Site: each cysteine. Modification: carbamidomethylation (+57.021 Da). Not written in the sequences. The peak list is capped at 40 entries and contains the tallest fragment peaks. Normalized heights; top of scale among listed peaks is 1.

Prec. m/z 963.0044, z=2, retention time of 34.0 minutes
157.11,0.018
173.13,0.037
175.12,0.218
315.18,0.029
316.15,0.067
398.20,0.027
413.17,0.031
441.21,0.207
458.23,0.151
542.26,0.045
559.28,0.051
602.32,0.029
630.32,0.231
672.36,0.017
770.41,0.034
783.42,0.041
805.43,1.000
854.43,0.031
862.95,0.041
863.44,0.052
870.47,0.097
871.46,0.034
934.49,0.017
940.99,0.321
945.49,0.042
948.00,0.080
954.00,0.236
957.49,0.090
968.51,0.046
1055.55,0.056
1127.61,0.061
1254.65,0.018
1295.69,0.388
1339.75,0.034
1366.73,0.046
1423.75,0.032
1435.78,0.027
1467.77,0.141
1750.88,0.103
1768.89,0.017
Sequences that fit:
1. SLDASRPAGLSPTLTPGER | 99%
Mods: none
Monoisotopic mass: 1924.0014 Da
Error: -3.7 ppm
Bonds covered: 10 of 18
Protein: Transcription cofactor vestigial-like protein 4 (VGLL4, Q14135)
Taxon: Homo sapiens
Precursor neutral mass: 1923.994 Da
Order not shown by the fragments: S1-L2, A4-R6, P7-A8, G9-L10, P12-T13, P16-E18
Peaks accounted for: 175.12 -> y1, 458.23 -> y4, 559.28 -> y5, 672.36 -> y6, 870.47 -> y8, 957.49 -> y9, 1127.61 -> y11, 1295.69 -> y13, 805.43 -> y16 2+, 862.95 -> y17 2+, 316.15 -> b3, 630.32 -> b6, 968.51 -> b10, 1055.55 -> b11, 1366.73 -> b14, 1467.77 -> b15, 1750.88 -> b18, 157.11 -> y1-H2O, 441.21 -> y4-NH3, 542.26 -> y5-NH3, 854.43 -> y17-NH3 2+, 173.13 -> a2, 602.32 -> a6, 954.00 -> p-H2O 2+, 315.18 -> ASR internal

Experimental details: Source organism: Homo sapiens. Fragmentation type: HCD.